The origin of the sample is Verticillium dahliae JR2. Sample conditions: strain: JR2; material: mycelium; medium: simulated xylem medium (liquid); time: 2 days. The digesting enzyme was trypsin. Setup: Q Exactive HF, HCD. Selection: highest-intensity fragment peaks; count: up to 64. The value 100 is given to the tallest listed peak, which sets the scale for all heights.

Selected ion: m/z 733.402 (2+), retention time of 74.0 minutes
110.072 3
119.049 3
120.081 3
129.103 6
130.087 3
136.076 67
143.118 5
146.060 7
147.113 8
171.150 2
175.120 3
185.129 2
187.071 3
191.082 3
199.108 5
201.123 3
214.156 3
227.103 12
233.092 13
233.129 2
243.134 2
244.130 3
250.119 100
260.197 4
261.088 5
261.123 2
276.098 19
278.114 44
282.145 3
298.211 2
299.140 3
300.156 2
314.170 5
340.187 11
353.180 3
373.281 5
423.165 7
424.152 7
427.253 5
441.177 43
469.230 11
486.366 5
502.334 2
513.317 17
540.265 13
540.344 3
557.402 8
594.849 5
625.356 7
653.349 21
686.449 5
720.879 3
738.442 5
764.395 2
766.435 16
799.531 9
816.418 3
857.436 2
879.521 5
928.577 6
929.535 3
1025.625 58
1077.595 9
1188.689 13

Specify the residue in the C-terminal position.
Lysine (K).

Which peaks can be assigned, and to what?
* 147.113 = y1
* 260.197 = y2
* 373.281 = y3
* 486.366 = y4
* 557.402 = y5
* 686.449 = y6
* 799.531 = y7
* 928.577 = y8
* 1025.625 = y9
* 513.317 = y9++
* 1188.689 = y10
* 594.849 = y10++
* 278.114 = b2
* 441.177 = b3
* 129.103 = y1-H2O
* 130.087 = y1-NH3
* 261.088 = b2-NH3
* 423.165 = b3-H2O
* 424.152 = b3-NH3
* 250.119 = a2
* 185.129 = int(AL)
* 199.108 = int(PE-CO)
* 227.103 = int(PE)
* 233.129 = int(YP-CO)
* 243.134 = int(EL)
* 261.123 = int(YP)
* 298.211 = int(ALL)
* 314.170 = int(LEA)
* 340.187 = int(PEL)
* 427.253 = int(LEAL)
* 469.230 = int(PELE)
* 540.265 = int(PELEA)
* 653.349 = int(PELEAL)
* 136.076 = imm Y

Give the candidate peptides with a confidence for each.
NYYPELEALLLK (confidence 0.99)

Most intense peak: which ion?
The ion observed at m/z 250.119 is a2. It represents the first 2 residues (NY), charge 1+, minus CO.